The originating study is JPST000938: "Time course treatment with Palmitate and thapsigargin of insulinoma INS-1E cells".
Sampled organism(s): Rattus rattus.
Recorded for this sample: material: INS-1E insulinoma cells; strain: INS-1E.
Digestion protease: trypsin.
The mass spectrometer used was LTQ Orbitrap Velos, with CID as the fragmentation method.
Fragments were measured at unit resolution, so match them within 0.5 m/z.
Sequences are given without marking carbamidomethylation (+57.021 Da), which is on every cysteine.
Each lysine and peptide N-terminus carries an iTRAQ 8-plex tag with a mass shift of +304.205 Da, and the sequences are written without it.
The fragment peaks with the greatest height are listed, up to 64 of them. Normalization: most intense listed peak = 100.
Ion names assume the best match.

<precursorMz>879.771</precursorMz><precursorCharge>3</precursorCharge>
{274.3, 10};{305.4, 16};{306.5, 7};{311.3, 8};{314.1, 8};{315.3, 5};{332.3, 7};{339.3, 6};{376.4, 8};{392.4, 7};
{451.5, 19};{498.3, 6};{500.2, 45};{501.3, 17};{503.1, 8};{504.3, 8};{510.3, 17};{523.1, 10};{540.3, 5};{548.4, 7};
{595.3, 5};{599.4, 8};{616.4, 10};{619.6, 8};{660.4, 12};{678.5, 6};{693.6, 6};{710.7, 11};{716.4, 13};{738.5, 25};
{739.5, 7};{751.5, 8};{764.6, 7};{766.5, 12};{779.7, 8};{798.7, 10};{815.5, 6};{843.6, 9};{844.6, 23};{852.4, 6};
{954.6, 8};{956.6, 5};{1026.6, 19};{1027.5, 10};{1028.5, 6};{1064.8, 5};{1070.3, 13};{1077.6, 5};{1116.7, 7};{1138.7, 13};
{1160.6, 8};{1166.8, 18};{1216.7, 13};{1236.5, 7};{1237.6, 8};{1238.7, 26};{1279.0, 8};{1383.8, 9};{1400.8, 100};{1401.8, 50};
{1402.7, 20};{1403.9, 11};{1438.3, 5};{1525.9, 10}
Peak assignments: 274.3 [y2]; 500.2 [y4]; 599.4 [y5]; 843.6 [y7]; 956.6 [y8]; 1237.6 [y11]; 619.6 [y11++]; 392.4 [b1]; 751.5 [b4]; 1026.6 [b6]; 1400.8 [b10]; 501.3 [y4 M+1]; 1027.5 [b6 M+1]; 1401.8 [b10 M+1]
Best candidate: SFPDQFSTGEPPSLDEVPEVR (fairly high, 90%)
Mods: only the fixed ones; Bonds covered: 9 of 20; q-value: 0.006